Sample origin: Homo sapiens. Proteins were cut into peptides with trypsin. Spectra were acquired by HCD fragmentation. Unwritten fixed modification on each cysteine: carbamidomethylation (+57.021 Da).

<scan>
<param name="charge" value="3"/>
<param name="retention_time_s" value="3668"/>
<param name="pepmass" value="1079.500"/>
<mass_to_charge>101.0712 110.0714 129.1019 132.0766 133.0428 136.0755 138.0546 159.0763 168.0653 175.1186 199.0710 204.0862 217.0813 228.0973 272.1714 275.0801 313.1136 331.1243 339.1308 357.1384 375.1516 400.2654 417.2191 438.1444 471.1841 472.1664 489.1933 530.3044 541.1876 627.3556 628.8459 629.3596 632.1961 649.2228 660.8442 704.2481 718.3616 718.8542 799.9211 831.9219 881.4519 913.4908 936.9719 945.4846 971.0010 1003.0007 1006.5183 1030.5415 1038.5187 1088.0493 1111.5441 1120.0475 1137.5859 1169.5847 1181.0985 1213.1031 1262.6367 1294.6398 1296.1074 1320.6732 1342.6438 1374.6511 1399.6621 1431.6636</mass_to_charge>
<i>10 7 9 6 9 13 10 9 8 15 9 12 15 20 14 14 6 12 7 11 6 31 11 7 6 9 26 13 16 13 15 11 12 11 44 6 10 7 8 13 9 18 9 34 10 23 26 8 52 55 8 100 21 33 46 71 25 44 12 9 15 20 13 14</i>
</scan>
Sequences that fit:
* ASSENCYSVYADQVNIDYLM(ox)NRPQNLR 0.99
PTMs: oxidation on M20
Formula: C136H210N40O48S2
Calculated mass: 3235.4663 Da
Share of listed intensity explained: 85%
Bond coverage: 17 of 26
Source protein: A-kinase anchor protein 4 (AKAP4, Q5JQC9)
Residues: 150-176
Species: Homo sapiens
Neutral mass: 3235.478 Da
Peaks accounted for:
mz,ion
101.07,immonium Q
133.04,immonium C(cam)
136.08,immonium Y
159.08,b2
175.12,y1
199.07,SE-H2O internal
217.08,SE internal
228.10,b3-H2O
275.08,NC internal
313.11,SEN-H2O internal
331.12,SEN internal
357.14,b4-H2O
375.15,b4
438.14,NCY internal
471.18,b5-H2O
472.17,b5-NH3
489.19,b5
530.30,y4
627.36,y5
628.85,y10-CH4SO^2
632.20,b6-NH3
649.22,b6
660.84,y10^2
718.36,y11^2
799.92,y13-CH4SO^2
831.92,y13^2
881.45,y14^2
913.49,y15-CH4SO^2
936.97,y15-NH3^2
945.48,y15^2
971.00,y16-CH4SO^2
1003.00,y16^2
1006.52,y17-CH4SO^2
1038.52,y17^2
1088.05,y18-CH4SO^2
1111.54,y18-NH3^2
1120.05,y18^2
1137.59,y19-CH4SO^2
1169.58,y19^2
1181.10,y20-CH4SO^2
1213.10,y20^2
1262.64,y21-CH4SO^2
1294.64,y21^2
1320.67,y10
1342.64,y22-CH4SO^2
1374.65,y22^2
1399.66,y23-CH4SO^2
1431.66,y23^2